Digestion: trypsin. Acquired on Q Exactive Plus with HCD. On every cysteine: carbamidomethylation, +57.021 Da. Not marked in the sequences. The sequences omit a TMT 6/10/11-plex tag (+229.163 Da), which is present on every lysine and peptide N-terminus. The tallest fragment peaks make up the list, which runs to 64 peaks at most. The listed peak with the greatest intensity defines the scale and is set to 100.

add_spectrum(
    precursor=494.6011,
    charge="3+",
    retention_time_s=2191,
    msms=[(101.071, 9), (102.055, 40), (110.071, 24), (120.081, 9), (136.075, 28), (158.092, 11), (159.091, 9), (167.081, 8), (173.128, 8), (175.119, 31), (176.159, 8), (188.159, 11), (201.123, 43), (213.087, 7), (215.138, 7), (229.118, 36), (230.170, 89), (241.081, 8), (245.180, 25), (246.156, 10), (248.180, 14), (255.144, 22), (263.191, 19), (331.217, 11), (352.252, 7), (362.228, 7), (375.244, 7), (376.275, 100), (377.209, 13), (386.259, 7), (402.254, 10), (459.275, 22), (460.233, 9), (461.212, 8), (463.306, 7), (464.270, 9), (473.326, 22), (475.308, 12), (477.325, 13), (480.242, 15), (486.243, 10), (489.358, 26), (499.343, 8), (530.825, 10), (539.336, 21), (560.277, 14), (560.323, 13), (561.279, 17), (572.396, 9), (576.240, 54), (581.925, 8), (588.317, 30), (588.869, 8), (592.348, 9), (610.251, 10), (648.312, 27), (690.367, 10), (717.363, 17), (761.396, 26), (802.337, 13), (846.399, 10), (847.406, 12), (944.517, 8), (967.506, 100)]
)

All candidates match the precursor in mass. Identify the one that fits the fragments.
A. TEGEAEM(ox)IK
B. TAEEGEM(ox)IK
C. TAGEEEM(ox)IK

TAGEEEM(ox)IK, candidate C. The b and y ions that match come to 6 for A, 7 for B and 9 for C.

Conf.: firm
Assignments:
ion	m/z
Imm-E	102.055
tag ion	230.170
y2++	245.180
b1+	331.217
y1+	376.275
b2+	402.254
b3+	459.275
y2+	489.358
a4+	560.323
y3-CH4SO+	572.396
b4+	588.317
b5+	717.363
b6+	846.399